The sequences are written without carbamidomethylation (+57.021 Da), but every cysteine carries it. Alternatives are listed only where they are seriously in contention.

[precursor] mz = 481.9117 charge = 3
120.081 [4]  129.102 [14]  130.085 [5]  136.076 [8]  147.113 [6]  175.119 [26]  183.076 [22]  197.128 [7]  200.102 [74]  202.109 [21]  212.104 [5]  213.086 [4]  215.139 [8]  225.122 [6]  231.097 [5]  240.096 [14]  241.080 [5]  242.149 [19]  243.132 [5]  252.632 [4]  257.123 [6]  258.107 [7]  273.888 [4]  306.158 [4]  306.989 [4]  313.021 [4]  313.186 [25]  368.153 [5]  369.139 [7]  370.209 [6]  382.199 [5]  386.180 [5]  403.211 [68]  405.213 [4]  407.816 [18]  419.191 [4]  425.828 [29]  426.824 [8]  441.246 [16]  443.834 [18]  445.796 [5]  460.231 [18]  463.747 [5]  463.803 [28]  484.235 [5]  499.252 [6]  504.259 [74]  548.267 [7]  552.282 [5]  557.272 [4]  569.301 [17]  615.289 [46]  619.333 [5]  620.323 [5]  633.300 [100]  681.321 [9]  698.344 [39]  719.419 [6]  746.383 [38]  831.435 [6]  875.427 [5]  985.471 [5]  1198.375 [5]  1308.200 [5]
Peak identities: {"175.119": "y(1)", "183.076": "b(2)-NH3", "200.102": "b(2)", "202.109": "y(3)++", "213.086": "ET-H2O internal", "215.139": "EL-CO internal", "225.122": "EL-H2O internal", "231.097": "ET internal", "240.096": "QE-H2O internal", "242.149": "QI internal", "243.132": "EL internal", "252.632": "y(4)++", "257.123": "QQ internal", "258.107": "QE internal", "306.158": "y(2)", "313.186": "b(3)", "370.209": "QIQ internal", "386.180": "y(3)-NH3", "403.211": "y(3)", "441.246": "b(4)", "499.252": "IQQE internal", "504.259": "y(4)", "557.272": "y(9)-H2O++", "569.301": "b(5)", "615.289": "y(5)-H2O", "633.300": "y(5)", "681.321": "b(6)-NH3", "698.344": "b(6)", "746.383": "y(6)", "875.427": "y(7)", "985.471": "y(8)-H2O"}
Match: AQIQQELETPMR, probability 0.99
Mods: none
Formula: C60H102N18O21S
Mass error: -3.8 ppm
Share of listed intensity explained: 72%
Bond coverage: 10 of 11
From protein: Centrosomal protein of 83 kDa (CEP83, Q9Y592)
Residues: 120-131

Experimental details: The sample was prepared from Homo sapiens. The digestion used trypsin. Precursors were fragmented using HCD.